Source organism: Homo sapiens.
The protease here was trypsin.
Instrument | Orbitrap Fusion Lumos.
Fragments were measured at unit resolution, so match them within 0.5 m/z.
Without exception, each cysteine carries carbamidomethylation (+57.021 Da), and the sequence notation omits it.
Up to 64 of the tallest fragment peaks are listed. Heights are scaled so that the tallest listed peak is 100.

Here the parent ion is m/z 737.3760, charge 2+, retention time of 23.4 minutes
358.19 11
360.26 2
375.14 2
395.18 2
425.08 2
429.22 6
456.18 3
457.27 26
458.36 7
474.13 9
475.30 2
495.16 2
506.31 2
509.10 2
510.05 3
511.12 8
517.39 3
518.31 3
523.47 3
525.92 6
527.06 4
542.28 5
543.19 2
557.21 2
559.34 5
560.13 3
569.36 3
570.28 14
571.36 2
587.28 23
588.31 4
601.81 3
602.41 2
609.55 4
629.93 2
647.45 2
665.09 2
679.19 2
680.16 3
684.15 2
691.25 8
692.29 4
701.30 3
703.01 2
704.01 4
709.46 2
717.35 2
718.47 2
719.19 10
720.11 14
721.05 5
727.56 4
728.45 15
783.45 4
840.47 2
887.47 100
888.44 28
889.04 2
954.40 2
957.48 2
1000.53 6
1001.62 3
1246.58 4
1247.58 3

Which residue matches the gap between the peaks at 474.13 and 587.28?
The spacing of 113.15 matches leucine or isoleucine (L/I), whose residue mass is 113.08.

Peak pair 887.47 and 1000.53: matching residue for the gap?
The match is leucine or isoleucine (L/I): gap 113.06, residue mass 113.08.

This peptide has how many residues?
Number of residues: 13.

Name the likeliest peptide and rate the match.
QVM(+15.99)VIPVGPTCEK
Assignment confidence: 99%

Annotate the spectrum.
* 887.47 = y8
* 888.44 = y8+i
* 457.27 = b4-17
* 587.28 = b5
* 728.45 = parent-18(2+)
* 570.28 = b5-17
* 358.19 = b3-17
* 474.13 = b4
* 691.25 = y6
* 458.36 = b4-17+i
* 1000.53 = y9
* 559.34 = a5
* 1246.58 = y11
* 783.45 = b7
* 588.31 = b5+i
* 692.29 = y6+i
* 1001.62 = y9+i
* 569.36 = b5-18
* 456.18 = b4-18
* 1247.58 = y11+i
* 571.36 = b5-17+i
* 475.30 = b4+i
* 375.14 = b3
* 840.47 = b8

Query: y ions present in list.
y6, y8, y9 and y11.

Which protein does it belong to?
Threonine--tRNA ligase 2, cytoplasmic (TARS3, A2RTX5), residues 699 to 711.

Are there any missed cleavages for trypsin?
There are none.